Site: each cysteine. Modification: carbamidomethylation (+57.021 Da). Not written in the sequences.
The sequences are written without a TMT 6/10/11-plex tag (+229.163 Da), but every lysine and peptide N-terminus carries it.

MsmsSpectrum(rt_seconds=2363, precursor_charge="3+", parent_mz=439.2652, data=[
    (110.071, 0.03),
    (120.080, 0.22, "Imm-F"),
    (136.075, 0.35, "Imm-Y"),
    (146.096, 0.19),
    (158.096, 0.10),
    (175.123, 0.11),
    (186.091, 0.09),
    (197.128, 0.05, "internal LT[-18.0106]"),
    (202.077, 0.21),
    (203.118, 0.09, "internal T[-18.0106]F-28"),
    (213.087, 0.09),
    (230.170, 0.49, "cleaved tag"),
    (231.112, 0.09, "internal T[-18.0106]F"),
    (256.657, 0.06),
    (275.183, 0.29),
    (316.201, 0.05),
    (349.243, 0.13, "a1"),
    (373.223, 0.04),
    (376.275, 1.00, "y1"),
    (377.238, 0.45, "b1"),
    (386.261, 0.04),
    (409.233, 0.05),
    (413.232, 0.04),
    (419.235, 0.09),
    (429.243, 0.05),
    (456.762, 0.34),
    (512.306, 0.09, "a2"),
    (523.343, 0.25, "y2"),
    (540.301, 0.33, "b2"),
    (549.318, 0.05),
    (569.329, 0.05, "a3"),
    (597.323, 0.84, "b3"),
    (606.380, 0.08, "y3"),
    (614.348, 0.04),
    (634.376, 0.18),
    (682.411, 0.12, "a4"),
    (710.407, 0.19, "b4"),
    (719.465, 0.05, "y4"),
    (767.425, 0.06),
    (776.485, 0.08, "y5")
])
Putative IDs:
1. FYGLT[-18.0106]FK, fairly confident
Formula: C61[13C]8H100N10[15N]2O13; Share of listed intensity explained: 69%; Bonds covered: 6 of 6; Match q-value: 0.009; Neutral mass: 1314.774 Da

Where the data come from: In terms of species, the sample is from Chryseobacterium sp. P567. The sample: strain: WX1; material: cells; time: 24 h; medium: doxycycline degradation medium. Peptides were generated by digestion with trypsin. Fragmentation: HCD; instrument: Orbitrap Exploris 480.